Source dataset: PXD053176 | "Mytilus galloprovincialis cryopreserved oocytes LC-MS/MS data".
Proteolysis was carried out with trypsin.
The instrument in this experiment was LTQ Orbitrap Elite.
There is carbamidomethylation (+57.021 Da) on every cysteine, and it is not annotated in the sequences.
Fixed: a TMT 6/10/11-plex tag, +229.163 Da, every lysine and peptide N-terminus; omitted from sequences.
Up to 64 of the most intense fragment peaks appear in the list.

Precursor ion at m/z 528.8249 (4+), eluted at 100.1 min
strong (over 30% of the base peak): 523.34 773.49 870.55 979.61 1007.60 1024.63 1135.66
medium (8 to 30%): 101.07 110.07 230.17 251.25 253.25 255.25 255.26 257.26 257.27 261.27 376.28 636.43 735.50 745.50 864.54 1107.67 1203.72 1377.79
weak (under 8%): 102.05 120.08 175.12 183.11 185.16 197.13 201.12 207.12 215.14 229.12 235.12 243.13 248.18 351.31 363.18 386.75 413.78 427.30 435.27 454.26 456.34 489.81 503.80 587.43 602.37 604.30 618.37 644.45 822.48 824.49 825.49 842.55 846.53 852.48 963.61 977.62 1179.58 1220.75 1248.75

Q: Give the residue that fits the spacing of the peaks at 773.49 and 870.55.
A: Peak-to-peak difference 97.06; matches proline (P), residue mass 97.05.

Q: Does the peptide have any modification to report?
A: Negative.

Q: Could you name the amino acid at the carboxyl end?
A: K, that is, lysine.

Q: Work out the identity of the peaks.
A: 101.07 is immonium Q, 102.05 is immonium E, 110.07 is immonium H, 120.08 is immonium F, 201.12 is int(EV-28), 207.12 is int(PH-28), 215.14 is int(IE-28), 229.12 is int(EV), 230.17 is intact tag, 235.12 is int(PH), 243.13 is int(IE), 363.18 is int(PHQ), 376.28 is y1, 523.34 is y2, 587.43 is b1, 636.43 is y3, 644.45 is b2, 735.50 is y4, 745.50 is a3, 773.49 is b3, 842.55 is a4, 846.53 is y5-18, 864.54 is y5, 870.55 is b4, 977.62 is y6, 979.61 is a5, 1007.60 is b5, 1107.67 is a6, 1135.66 is b6, 1220.75 is a7, 1248.75 is b7, 1377.79 is b8

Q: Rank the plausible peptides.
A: KGEPHQIEVIFK - 99%

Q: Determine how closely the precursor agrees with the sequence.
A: The calculated m/z equals 528.8251; accordingly, the error equals -0.3 ppm.

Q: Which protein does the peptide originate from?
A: Vitellogenin domain-containing protein (MGAL_10B060088, A0A8B6F476), residues 2422 to 2433.

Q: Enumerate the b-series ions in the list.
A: b1, b2, b3, b4, b5, b6, b7 and b8.

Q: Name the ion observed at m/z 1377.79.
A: You are looking at b8 at m/z 1377.79, which corresponds to the first 8 residues (KGEPHQIE), charge 1+.